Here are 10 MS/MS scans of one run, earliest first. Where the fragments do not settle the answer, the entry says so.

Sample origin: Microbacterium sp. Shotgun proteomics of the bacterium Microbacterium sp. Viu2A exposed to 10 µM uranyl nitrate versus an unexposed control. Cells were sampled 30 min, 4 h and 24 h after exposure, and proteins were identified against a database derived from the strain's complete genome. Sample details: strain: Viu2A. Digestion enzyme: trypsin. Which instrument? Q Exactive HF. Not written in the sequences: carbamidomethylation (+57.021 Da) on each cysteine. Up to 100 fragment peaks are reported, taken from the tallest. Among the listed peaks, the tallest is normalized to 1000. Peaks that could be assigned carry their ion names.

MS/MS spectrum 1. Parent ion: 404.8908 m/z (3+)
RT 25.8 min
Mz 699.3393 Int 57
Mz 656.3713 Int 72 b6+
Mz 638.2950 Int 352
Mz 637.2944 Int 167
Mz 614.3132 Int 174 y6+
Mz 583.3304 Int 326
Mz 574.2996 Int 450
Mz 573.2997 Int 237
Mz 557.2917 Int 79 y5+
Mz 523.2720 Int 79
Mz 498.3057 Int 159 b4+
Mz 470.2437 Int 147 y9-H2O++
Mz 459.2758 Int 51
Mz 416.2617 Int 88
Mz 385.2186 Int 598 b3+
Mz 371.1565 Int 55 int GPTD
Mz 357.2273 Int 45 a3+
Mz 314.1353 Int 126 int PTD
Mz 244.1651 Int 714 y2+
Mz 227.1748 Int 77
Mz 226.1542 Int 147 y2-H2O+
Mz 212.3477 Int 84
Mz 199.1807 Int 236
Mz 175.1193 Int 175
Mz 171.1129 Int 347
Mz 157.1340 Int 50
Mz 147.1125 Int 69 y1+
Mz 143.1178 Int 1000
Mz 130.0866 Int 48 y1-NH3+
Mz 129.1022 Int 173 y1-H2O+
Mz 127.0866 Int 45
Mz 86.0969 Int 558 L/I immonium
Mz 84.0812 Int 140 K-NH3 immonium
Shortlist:
1. RVEITGPTDPK (firm)
Molecular formula: C52H89N15O18
Theoretical neutral mass: 1211.6510 Da
Matched intensity: 46%
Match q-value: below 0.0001

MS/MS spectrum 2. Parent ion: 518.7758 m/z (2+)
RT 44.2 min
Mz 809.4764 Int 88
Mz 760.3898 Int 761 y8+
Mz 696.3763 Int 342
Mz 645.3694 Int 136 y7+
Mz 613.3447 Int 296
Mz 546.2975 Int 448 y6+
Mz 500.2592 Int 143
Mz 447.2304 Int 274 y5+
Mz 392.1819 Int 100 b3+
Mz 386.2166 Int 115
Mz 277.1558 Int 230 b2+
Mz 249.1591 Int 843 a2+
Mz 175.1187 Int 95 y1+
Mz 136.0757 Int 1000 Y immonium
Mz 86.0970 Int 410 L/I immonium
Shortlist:
1. LYDVVASGGR (firm)
Molecular formula: C45H73N13O15
Theoretical neutral mass: 1035.5349 Da
Matched intensity: 81%
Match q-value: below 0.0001

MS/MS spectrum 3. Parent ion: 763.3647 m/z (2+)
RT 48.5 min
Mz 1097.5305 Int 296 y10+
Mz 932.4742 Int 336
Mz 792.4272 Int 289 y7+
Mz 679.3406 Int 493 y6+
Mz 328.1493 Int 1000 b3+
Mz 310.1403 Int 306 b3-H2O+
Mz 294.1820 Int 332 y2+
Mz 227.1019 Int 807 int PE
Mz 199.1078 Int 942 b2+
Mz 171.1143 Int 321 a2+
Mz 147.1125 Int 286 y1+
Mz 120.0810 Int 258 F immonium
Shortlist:
1. TPETTGM[+15.9949]IGAEQFK (firm)
Molecular formula: C65H104N16O24S
Theoretical neutral mass: 1524.7130 Da
Matched intensity: 94%
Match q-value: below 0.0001

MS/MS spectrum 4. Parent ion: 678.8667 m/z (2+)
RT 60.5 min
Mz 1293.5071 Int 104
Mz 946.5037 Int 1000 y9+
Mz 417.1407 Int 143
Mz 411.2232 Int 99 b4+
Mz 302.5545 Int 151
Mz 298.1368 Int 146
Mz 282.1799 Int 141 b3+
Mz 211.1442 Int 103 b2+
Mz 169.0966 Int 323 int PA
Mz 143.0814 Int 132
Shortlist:
1. LPAEPGGQIYGVR (good)
Molecular formula: C61H97N17O18
Theoretical neutral mass: 1355.7197 Da
Matched intensity: 71%
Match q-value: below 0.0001

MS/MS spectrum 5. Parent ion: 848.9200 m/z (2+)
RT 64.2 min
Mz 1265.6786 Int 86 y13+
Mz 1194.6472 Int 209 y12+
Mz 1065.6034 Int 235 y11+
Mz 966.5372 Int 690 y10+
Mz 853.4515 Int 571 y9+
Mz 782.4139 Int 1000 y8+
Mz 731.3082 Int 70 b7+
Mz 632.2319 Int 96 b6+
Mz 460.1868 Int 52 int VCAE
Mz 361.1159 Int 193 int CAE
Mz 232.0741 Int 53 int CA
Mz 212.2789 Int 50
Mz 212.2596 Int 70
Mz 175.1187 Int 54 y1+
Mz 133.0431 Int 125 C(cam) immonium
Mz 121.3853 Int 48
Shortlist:
1. DGVCAEVIAPAPAAAER (good)
Molecular formula: C71H117N21O25S
Theoretical neutral mass: 1695.8250 Da
Matched intensity: 95%
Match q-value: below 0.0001

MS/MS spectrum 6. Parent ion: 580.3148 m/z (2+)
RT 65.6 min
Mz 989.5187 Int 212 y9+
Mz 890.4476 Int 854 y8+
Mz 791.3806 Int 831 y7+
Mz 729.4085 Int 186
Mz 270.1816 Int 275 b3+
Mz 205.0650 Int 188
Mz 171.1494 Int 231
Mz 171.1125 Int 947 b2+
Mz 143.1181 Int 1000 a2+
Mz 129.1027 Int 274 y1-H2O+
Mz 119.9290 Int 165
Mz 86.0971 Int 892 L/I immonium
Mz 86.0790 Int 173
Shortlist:
1. GLVVDELAESK (good)
Molecular formula: C50H86N12O19
Theoretical neutral mass: 1158.6132 Da
Matched intensity: 85%
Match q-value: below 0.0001

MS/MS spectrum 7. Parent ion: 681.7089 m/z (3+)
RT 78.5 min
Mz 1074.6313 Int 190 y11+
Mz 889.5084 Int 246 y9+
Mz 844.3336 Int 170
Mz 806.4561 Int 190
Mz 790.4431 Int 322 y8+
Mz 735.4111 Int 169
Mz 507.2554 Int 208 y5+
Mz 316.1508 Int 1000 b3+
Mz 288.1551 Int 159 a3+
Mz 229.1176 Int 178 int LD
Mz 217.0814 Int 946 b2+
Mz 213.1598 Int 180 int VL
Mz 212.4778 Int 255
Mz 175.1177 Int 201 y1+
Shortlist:
1. TDVLPAGSLDGKVALVTGSSR (good)
Molecular formula: C87H151N25O31
Theoretical neutral mass: 2042.1008 Da
Matched intensity: 82%
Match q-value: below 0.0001

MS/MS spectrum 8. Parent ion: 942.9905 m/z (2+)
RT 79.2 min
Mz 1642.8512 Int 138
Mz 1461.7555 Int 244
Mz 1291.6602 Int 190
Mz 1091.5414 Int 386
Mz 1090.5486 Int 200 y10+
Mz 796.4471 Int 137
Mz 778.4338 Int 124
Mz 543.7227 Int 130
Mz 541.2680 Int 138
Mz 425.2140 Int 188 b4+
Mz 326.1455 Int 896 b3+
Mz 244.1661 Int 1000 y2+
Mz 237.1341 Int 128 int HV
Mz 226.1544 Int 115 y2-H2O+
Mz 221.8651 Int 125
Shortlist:
1. STHVGLSLPDDTAYALPK (tentative)

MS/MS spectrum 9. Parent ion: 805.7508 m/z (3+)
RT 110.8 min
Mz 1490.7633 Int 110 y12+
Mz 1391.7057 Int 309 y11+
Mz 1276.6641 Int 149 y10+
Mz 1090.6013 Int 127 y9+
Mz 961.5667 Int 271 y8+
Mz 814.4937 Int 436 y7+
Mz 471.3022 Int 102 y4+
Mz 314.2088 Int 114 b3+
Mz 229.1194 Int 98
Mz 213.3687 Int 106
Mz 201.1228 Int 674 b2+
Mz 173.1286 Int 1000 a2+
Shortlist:
1. TVLAGPDAEAVDWEFPVFAKPR (good)
Molecular formula: C113H167N27O32
Theoretical neutral mass: 2414.2270 Da
Matched intensity: 94%
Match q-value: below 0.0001

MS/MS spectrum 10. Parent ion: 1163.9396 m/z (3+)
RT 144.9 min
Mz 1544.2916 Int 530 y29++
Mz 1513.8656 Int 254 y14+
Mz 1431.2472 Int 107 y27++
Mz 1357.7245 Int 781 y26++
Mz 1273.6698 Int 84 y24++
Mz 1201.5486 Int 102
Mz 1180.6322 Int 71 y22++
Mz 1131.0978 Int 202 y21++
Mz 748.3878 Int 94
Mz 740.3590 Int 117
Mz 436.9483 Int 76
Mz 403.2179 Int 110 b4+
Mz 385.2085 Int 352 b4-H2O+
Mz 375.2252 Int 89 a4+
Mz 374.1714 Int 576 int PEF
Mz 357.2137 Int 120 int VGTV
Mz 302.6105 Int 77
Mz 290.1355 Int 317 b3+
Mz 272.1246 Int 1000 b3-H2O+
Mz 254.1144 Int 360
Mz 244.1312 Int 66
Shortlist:
1. TTSLPEFPAGEVSTTETIDLVTERLEAAVGTVR (good)
Molecular formula: C151H249N39O55
Theoretical neutral mass: 3488.7886 Da
Matched intensity: 84%
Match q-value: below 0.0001